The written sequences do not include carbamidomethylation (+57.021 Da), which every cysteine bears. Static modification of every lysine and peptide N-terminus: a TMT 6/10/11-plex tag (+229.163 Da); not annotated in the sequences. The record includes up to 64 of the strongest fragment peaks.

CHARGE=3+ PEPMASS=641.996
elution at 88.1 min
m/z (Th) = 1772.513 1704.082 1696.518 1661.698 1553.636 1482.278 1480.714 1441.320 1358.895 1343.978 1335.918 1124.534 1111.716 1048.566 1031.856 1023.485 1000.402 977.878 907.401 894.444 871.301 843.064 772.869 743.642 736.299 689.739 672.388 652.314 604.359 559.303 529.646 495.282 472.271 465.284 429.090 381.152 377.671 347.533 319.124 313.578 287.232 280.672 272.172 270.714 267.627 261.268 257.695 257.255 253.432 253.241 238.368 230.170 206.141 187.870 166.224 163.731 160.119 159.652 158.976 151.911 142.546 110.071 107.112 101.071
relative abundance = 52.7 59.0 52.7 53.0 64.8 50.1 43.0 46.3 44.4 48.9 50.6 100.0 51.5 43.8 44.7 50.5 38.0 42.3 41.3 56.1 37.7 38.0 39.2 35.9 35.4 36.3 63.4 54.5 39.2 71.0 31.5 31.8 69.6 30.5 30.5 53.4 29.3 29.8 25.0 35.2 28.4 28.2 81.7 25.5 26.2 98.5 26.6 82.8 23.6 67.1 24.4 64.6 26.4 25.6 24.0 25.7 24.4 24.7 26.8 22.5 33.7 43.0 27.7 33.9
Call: NQSLQTEIENHEPR
Probability correct: 99%
Modified residues: only the fixed ones
Chemical formula: C77[13C]4H131N24[15N]O29
Calculated monoisotopic mass: 1922.9649 Da
Explained intensity: 27%
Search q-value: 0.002
Organism: Mytilus galloprovincialis
Measured neutral mass: 1922.966 Da
Matched peaks:
272.172,y2
652.314,y5
894.444,y7
1023.485,y8
1124.534,y9
472.271,b2
559.303,b3
672.388,b4
381.152,internal ENH
101.071,Imm-Q
110.071,Imm-H
230.170,tag ion

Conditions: The sample under study is from Mytilus galloprovincialis. Sample details: run type: fraction series; material: gills; mixed conditions: control, solvent control (acetone) and TDCPP 10 µg/L at 7 and 28 days; extract: high pH reversed-phase peptide fraction; fraction: fraction 1. The enzyme used for digestion was trypsin. Measurements were performed with LTQ Orbitrap Elite as the instrument.